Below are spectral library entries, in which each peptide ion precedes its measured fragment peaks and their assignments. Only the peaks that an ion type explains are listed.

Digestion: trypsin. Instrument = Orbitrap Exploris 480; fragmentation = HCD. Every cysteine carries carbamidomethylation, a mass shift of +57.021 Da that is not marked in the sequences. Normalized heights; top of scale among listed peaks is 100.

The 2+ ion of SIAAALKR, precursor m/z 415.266
101.1073 <4> "immonium K"; 173.1282 <100> "a2"; 175.1186 <13> "y1";
201.1230 <32> "b2"; 272.1594 <9> "b3"; 279.6912 <6> "y5(2+)";
315.2061 <23> "y6(2+)"; 487.3384 <12> "y4"; 558.3728 <22> "y5";
629.4083 <86> "y6"
Match probability: 85%

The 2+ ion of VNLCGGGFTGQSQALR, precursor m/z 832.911
133.0430 <8> "immonium C(cam)"; 175.1187 <24> "y1"; 186.1232 <5> "a2";
197.0918 <8> "b2-17"; 200.1392 <6> "internal NL-28"; 214.1182 <87> "b2";
228.1340 <4> "internal NL"; 246.1269 <5> "internal LC-28"; 274.1214 <10> "internal LC";
288.2026 <9> "y2"; 327.2026 <34> "b3"; 359.2391 <11> "y3";
388.1631 <6> "internal NLC"; 574.3322 <18> "y5"; 661.3004 <5> "y13-17(2+)";
669.8130 <14> "y13(2+)"; 702.3866 <7> "y6"; 726.3558 <14> "y14(2+)";
759.4099 <37> "y7"; 805.3663 <5> "b8"; 860.4563 <44> "y8";
1007.5244 <23> "y9"; 1064.5442 <24> "y10"; 1121.5680 <29> "y11";
1161.5658 <5> "y12-17"; 1178.5887 <100> "y12"; 1338.6206 <59> "y13";
1451.7057 <12> "y14"
Match probability: 99%

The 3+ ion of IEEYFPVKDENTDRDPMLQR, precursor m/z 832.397
120.0806 <4> "immonium F"; 136.0754 <4> "immonium Y"; 175.1184 <15> "y1";
215.1388 <19> "a2"; 243.1331 <29> "b2"; 293.1123 <4> "internal EY";
372.1757 <24> "b3"; 422.1557 <5> "internal EEY"; 458.2435 <6> "y7(2+)";
507.2439 <6> "y8-17(2+)"; 535.2395 <9> "b4"; 644.3535 <33> "y5";
687.8226 <10> "y11(2+)"; 745.3373 <6> "y12(2+)"; 751.6913 <13> "y18(3+)";
794.7075 <15> "y19(3+)"; 809.3848 <6> "y13(2+)"; 858.9167 <4> "y14(2+)";
898.9353 <6> "y15-17(2+)"; 907.4457 <100> "y15(2+)"; 926.4211 <9> "b15(2+)";
980.9791 <31> "y16(2+)"; 1062.5178 <25> "y17(2+)"; 1118.5260 <6> "y18-17(2+)";
1127.0377 <25> "y18(2+)"; 1191.5515 <9> "y19(2+)"
Match probability: 99%